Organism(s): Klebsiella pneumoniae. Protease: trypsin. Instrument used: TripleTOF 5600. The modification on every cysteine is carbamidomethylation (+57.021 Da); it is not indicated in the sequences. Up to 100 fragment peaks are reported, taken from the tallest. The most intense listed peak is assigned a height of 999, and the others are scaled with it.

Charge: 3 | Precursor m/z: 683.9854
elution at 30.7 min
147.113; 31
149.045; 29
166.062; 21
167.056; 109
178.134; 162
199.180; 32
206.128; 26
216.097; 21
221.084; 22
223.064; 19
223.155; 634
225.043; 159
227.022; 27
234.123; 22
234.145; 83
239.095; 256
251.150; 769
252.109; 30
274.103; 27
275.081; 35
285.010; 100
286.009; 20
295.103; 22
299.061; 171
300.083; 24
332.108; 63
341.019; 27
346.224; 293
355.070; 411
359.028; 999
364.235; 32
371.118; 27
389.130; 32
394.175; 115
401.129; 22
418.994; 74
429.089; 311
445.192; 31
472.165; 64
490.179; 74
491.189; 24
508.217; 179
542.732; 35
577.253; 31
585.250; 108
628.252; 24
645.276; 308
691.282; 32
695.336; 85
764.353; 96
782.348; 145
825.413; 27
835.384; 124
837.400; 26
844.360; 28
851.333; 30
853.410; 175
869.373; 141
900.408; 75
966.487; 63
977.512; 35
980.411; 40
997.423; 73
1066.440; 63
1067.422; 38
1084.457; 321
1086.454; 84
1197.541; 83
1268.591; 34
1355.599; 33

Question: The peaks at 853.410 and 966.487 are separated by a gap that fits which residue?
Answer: The separation is 113.077, consistent with leucine or isoleucine (L/I) at residue mass 113.084.

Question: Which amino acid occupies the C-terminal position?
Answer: K = lysine.

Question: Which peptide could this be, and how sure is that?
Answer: {"HLLTDDSAISQSHHNCSK": 0.99}

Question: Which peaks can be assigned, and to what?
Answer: 251.15 = b2, 223.16 = a2, 1084.46 = y9, 645.28 = y5, 346.22 = b3-H2O, 508.22 = y4, 853.41 = b8, 869.37 = y7, 835.38 = b8-H2O, 394.18 = y3, 764.35 = b7-H2O, 695.34 = b6, 234.15 = y2, 1197.54 = y10, 900.41 = y16 2+, 997.42 = y8, 966.49 = b9, 1066.44 = y9-H2O, 332.11 = int TDD, 980.41 = y8-NH3, 1067.42 = y9-NH3, 542.73 = y9 2+, 275.08 = int NC, 1355.60 = y12, 364.24 = b3, 389.13 = int DDSA, 445.19 = int LTDD, 147.11 = y1, 252.11 = int HN, 825.41 = a8, 274.10 = int DSA, 491.19 = y4-NH3, 628.25 = y5-NH3, 216.10 = int SQ

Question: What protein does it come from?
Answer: Histidine ammonia-lyase (hutH, A6T6L1), residues 260 to 277.